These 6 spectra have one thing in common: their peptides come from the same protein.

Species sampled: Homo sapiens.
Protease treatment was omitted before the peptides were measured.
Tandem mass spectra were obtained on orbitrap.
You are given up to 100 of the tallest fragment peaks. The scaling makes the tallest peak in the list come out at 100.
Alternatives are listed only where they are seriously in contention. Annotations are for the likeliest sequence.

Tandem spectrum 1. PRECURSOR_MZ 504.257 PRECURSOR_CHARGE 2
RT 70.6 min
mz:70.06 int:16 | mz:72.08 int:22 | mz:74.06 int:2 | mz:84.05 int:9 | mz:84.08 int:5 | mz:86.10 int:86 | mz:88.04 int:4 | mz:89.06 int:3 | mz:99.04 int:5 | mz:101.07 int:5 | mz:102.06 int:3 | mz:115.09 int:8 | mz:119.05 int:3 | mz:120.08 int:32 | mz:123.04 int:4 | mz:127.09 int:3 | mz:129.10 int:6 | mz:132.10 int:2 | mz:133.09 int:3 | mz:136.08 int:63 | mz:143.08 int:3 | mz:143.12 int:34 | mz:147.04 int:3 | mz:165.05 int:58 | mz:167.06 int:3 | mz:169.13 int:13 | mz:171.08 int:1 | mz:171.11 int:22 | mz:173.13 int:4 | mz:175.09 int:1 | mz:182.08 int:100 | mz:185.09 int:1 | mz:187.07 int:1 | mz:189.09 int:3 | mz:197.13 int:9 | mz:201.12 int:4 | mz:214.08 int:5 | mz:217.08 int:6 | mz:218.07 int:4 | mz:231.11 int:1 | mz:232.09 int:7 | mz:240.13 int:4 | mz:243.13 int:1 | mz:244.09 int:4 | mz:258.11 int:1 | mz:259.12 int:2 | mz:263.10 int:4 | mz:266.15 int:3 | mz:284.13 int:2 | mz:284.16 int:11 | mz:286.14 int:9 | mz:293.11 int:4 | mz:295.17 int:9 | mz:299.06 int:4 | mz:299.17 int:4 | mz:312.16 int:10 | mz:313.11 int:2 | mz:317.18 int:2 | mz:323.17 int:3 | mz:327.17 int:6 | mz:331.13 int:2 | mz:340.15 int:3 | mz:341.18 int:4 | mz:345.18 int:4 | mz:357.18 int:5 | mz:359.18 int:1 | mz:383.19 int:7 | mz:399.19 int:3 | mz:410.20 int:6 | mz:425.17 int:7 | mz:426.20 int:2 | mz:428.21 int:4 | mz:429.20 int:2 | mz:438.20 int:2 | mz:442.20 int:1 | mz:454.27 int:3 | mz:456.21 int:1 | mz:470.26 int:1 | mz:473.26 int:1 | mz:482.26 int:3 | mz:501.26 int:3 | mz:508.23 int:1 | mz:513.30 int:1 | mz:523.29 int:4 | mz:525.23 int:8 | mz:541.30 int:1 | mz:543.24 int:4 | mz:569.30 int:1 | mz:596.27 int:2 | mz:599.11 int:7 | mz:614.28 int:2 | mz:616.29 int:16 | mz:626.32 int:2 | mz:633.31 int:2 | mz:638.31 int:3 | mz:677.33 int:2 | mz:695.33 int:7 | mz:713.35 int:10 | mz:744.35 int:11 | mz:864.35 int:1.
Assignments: y1 +Y at 182.08, y2 +L at 295.17, b2 +AV at 171.11, b3 +D at 286.14, b4 +P at 383.19, b5 +V at 482.26, b6 +S at 569.30, b7 +G at 626.32, b8 +S at 713.35, b8-H2O at 695.33, a2 at 143.12, a5 at 454.27, a6 at 541.30, int PV-CO at 169.13, int SL-CO at 173.13, int PV at 197.13, int SL at 201.12, int SGS-H2O at 214.08, int SGS at 232.09, int PVS-H2O at 266.15, int PVS at 284.16, int VDP at 312.16, int PVSG at 341.18, int SGSL at 345.18, int DPVS at 399.19, int PVSGS at 428.21, imm(P) at 70.06, imm(V) at 72.08, imm(L/I) at 86.10, imm(D) at 88.04, imm(Y) at 136.08
Rank 1: AVDPVSGSLY
Certainty: confident, 99%

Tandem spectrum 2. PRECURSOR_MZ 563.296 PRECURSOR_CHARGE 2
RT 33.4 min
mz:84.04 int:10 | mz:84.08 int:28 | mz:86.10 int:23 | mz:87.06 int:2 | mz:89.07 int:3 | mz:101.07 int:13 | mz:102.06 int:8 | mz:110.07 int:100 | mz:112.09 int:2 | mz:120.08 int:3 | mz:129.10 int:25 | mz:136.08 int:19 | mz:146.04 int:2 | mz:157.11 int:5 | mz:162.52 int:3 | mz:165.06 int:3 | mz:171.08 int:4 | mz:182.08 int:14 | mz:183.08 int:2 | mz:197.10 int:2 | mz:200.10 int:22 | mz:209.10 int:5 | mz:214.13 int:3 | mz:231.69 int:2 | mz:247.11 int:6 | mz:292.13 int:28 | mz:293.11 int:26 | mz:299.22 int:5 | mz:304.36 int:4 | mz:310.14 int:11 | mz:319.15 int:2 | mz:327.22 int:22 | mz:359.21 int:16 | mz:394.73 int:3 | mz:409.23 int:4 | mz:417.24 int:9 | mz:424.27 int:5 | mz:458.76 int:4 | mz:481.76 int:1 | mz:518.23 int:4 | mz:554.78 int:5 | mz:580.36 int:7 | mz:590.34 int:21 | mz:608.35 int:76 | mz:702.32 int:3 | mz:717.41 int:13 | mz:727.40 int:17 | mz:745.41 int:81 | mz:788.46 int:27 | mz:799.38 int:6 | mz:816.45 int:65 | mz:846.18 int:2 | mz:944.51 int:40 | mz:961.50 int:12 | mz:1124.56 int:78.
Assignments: y1 +Y at 182.08, y2 +Q at 310.14, y4 +HA at 518.23, y6 +PS at 702.32, y7 +P at 799.38, b2 +RG at 214.13, b3 +L at 327.22, b4 +P at 424.27, b6 +PS at 608.35, b7 +H at 745.41, b8 +A at 816.45, b9 +Q at 944.51, y2-H2O at 292.13, y2-NH3 at 293.11, b2-NH3 at 197.10, b6-H2O at 590.34, b7-H2O at 727.40, a3 at 299.22, a6 at 580.36, a7 at 717.41, a8 at 788.46, prec-NH3++ at 554.78, int AQ at 200.10, int HA at 209.10, imm(Q-NH3) at 84.04, imm(L/I) at 86.10, imm(Q) at 101.07, imm(H) at 110.07, imm(R-NH3) at 112.09, imm(Y) at 136.08
Rank 1: RGLPPSHAQY
Certainty: confident, 99%

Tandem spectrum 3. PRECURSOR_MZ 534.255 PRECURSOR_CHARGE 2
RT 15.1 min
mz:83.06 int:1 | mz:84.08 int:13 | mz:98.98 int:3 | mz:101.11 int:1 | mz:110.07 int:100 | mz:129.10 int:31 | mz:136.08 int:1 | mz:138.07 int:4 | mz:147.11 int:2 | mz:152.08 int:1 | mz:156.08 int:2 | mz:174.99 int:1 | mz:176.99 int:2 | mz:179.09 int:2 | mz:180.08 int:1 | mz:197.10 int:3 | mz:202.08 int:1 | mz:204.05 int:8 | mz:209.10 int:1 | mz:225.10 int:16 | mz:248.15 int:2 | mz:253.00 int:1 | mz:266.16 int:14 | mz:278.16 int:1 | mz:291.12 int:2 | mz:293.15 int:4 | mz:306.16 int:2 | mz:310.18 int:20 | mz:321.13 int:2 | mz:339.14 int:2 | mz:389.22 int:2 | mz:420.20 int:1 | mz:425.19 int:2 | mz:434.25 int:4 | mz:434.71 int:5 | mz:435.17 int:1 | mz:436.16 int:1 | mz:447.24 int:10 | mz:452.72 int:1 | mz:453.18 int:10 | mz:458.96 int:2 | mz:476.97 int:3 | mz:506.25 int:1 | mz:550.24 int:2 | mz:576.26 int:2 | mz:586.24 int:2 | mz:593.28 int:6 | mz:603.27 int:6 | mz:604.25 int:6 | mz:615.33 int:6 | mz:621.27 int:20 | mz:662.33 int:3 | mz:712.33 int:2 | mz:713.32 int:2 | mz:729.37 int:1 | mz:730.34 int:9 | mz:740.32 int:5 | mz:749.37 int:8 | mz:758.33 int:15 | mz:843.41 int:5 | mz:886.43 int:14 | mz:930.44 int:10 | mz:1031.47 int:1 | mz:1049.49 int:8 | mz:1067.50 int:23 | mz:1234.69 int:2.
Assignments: y2 +KY at 310.18, y3 +H at 447.24, y5 +PA at 615.33, y6 +N at 729.37, y7 +N at 843.41, y8 +S at 930.44, b2 +HS at 225.10, b3 +N at 339.14, b4 +N at 453.18, b5 +P at 550.24, b6 +A at 621.27, b7 +H at 758.33, b8 +K at 886.43, y2-NH3 at 293.15, b3-H2O at 321.13, b4-H2O at 435.17, b4-NH3 at 436.16, b6-H2O at 603.27, b6-NH3 at 604.25, b7-H2O at 740.32, b8-H2O++ at 434.71, a2 at 197.10, a4 at 425.19, a6 at 593.28, a7 at 730.34, prec at 1067.50, int SN at 202.08, int AH at 209.10, int HK at 266.16, int PAH at 306.16, int PAHK at 434.25, imm(K-NH3) at 84.08, imm(K) at 101.11, imm(H) at 110.07, imm(Y) at 136.08
Rank 1: HSNNPAHKY
Certainty: confident, 99%

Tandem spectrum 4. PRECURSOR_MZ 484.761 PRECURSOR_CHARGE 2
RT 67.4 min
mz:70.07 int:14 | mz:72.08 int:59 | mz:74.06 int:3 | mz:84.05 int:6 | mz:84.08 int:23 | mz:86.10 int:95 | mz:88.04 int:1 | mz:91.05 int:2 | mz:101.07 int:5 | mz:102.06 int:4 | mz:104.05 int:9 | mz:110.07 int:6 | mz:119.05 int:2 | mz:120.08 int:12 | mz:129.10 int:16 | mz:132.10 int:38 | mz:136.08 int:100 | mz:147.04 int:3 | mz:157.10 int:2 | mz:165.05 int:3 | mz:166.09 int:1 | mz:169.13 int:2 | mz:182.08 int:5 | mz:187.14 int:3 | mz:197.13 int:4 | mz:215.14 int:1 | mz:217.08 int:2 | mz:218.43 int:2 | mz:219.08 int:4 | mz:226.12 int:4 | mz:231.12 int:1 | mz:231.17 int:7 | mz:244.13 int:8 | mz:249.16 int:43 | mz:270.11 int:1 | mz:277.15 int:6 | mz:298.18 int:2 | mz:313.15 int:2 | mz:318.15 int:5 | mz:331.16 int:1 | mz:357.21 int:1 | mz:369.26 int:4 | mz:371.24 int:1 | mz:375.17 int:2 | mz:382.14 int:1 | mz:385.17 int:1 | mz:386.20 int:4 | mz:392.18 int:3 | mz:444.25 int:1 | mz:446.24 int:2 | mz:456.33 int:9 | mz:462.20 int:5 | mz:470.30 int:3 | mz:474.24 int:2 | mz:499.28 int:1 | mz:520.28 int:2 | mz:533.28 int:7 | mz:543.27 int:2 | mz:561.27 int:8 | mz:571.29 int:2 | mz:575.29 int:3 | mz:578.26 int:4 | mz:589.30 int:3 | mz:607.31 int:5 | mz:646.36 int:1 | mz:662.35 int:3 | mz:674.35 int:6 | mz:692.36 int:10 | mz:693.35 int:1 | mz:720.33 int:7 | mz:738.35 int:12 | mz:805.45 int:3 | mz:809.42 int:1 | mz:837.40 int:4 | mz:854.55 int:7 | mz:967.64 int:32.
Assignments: y1 +L at 132.10, y2 +V at 231.17, y6 at 692.36, y7 +L at 805.45, b2 +YL at 277.15, b3 +D at 392.18, b4 +K at 520.28, b5 +S at 607.31, b6 +M at 738.35, y6-H2O at 674.35, b5-H2O at 589.30, b6-H2O at 720.33, a2 at 249.16, int SM at 219.08, int MV at 231.12, int DK at 244.13, int DKS-H2O at 313.15, int SMV at 318.15, int DKS at 331.16, int LDK at 357.21, int LDKS at 444.25, int KSMV at 446.24, int DKSM at 462.20, imm(V) at 72.08, imm(K-NH3) at 84.08, imm(L/I) at 86.10, imm(D) at 88.04, imm(M) at 104.05, imm(Y) at 136.08
Rank 1: YLDKSMVL
Certainty: confident, 99%

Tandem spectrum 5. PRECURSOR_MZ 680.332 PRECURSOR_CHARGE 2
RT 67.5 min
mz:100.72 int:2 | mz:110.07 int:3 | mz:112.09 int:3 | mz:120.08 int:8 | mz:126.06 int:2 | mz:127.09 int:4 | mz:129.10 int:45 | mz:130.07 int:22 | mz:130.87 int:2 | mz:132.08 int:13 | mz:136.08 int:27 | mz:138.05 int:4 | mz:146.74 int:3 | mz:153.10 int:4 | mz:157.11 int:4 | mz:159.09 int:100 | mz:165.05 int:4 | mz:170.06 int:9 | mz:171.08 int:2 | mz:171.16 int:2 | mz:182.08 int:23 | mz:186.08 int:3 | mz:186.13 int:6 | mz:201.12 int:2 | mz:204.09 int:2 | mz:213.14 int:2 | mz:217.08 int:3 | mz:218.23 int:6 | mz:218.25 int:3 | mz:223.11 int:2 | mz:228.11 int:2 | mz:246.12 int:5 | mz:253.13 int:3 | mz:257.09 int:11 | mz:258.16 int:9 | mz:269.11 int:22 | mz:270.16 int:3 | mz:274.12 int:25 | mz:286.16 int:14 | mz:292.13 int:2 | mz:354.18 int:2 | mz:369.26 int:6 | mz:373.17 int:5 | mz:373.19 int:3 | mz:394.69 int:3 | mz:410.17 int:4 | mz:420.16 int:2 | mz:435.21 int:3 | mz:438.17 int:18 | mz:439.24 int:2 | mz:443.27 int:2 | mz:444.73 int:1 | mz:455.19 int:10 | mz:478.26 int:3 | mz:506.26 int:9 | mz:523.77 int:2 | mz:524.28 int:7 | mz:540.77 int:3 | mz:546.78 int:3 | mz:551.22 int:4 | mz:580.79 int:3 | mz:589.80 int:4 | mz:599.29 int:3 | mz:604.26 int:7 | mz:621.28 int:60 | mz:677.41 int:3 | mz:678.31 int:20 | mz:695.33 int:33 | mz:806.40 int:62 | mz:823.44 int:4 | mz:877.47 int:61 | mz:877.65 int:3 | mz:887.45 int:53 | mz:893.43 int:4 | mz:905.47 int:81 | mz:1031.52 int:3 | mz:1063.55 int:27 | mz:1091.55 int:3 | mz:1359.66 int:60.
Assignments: y1 +Y at 182.08, y2 +S at 269.11, y3 +W at 455.19, b3 +RMF at 435.21, b4 +A at 506.26, b5 +D at 621.28, b6 +G at 678.31, b7 +K at 806.40, b8 +V at 905.47, b9 +W at 1091.55, b10++ +S at 589.80, b5-NH3 at 604.26, b7-H2O++ at 394.69, b8-H2O at 887.45, b8-NH3++ at 444.73, b10-H2O++ at 580.79, a4 at 478.26, a8 at 877.47, a9 at 1063.55, prec at 1359.66, int GK at 186.13, int WS-CO at 246.12, int VW-CO at 258.16, int WS at 274.12, int VW at 286.16, int VWS at 373.19, imm(R-NH3) at 112.09, imm(F) at 120.08, imm(Y) at 136.08, imm(W) at 159.09
Rank 1: RMFADGKVWSY
Certainty: confident, 99%

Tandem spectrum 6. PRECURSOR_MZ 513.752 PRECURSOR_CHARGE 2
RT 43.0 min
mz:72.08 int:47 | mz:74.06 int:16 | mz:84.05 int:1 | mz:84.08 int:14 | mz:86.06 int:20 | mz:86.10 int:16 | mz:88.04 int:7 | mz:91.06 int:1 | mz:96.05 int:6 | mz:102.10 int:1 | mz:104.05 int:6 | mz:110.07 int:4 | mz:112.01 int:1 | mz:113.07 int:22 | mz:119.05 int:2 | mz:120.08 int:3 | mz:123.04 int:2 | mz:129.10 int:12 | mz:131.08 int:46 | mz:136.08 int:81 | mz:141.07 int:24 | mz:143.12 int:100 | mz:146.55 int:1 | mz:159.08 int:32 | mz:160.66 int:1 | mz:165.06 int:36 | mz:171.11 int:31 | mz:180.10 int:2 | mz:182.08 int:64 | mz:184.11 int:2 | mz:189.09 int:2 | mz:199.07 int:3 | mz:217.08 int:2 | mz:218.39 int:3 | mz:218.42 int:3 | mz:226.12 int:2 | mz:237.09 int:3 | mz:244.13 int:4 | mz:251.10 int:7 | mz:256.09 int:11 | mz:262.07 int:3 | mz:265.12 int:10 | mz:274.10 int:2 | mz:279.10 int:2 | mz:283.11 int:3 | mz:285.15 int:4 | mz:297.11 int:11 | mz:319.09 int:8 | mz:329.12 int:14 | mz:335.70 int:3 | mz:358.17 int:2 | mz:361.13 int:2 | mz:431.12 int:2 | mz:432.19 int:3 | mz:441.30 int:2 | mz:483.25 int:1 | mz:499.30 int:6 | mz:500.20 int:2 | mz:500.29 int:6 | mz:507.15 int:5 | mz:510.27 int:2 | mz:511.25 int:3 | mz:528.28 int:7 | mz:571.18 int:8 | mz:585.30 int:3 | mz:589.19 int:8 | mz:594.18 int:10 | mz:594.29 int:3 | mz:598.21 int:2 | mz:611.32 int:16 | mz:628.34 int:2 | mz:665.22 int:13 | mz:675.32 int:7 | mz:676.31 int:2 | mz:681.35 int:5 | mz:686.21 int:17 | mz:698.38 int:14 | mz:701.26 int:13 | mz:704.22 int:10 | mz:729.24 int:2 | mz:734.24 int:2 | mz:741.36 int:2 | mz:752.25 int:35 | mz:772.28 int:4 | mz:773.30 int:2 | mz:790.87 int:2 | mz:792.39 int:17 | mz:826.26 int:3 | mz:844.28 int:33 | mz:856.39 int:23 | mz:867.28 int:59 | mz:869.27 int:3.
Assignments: y1 +Y at 182.08, y2 +M(+15.99) at 329.12, y6 at 741.36, y7 +D at 856.39, b2 +AV at 171.11, b5 +DKN at 528.28, b6 +G at 585.30, b7 +L at 698.38, y2-CH4SO at 265.12, y7-CH4SO at 792.39, b5-H2O at 510.27, b5-NH3 at 511.25, b7-NH3 at 681.35, a2 at 143.12, int NGL at 285.15, int DKN at 358.17, int NGLM(+15.99) at 432.19, imm(V) at 72.08, imm(K-NH3) at 84.08, imm(L/I) at 86.10, imm(D) at 88.04, imm(M) at 104.05, imm(Y) at 136.08
Rank 1: AVDKNGLM(+15.99)Y
Certainty: confident, 99%

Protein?
Teneurin-2 (TENM2, Q9NT68).